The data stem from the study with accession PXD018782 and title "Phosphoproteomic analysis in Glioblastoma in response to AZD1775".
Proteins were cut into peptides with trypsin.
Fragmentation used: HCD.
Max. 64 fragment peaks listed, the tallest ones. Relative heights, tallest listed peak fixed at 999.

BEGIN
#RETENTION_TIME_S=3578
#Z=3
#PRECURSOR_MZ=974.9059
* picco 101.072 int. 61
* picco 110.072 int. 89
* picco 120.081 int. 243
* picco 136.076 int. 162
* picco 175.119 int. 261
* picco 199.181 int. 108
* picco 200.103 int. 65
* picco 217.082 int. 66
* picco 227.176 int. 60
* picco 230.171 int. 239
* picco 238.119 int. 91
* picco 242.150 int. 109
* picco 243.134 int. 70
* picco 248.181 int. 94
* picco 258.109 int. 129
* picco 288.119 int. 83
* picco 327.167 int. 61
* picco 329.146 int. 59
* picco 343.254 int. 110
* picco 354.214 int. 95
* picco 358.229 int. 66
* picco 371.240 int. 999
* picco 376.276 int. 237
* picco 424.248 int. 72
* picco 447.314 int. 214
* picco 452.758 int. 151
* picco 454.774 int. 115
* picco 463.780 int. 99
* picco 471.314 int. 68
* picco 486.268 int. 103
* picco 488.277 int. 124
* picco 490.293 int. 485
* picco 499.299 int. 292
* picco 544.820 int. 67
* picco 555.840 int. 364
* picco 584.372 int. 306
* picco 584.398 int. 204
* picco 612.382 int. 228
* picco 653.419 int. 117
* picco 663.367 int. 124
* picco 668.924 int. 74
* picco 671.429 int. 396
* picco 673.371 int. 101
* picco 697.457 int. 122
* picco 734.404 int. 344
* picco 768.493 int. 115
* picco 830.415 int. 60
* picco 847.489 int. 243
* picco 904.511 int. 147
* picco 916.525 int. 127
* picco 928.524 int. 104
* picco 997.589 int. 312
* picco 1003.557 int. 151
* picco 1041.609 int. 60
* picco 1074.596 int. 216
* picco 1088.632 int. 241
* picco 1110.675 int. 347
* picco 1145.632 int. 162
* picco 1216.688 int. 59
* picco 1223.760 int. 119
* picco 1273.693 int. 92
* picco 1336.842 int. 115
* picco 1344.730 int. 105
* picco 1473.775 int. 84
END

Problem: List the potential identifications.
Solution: [TMT6plex]-QLLSPGTALILLEAQAASGFLLDPVR
Reliability: 0.99

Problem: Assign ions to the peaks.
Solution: 101.072 -> Imm-Q, 120.081 -> Imm-F, 175.119 -> y1, 199.181 -> int LL-CO, 200.103 -> int AQ, 227.176 -> int LL, 230.171 -> intact tag, 243.134 -> int LE, 327.167 -> int PGTA, 329.146 -> int EAQ, 354.214 -> y3-NH3, 358.229 -> b1, 371.240 -> y3, 471.314 -> b2, 486.268 -> y4, 584.398 -> b3, 653.419 -> b4-H2O, 671.429 -> b4, 916.525 -> y8, 997.589 -> b8, 1003.557 -> y9, 1074.596 -> y10, 1110.675 -> b9, 1145.632 -> y11, 1223.760 -> b10, 1273.693 -> y12, 1336.842 -> b11, 1344.730 -> y13, 1473.775 -> y14
Another precursor seems to contribute: [TMT6plex]-FQSAAIGALQEASEAYLVGLFEDTNLC[Carbamidomethyl]AIHAK[TMT6plex], 4+, precursor 974.77. Ions: 376.276 -> y1, 447.314 -> y2, 584.372 -> y3, 663.367 -> b4, 697.457 -> y4, 734.404 -> b5, 768.493 -> y5, 847.489 -> b6, 904.511 -> b7, 928.524 -> y6, 1041.609 -> y7, 1088.632 -> b9, 1216.688 -> b10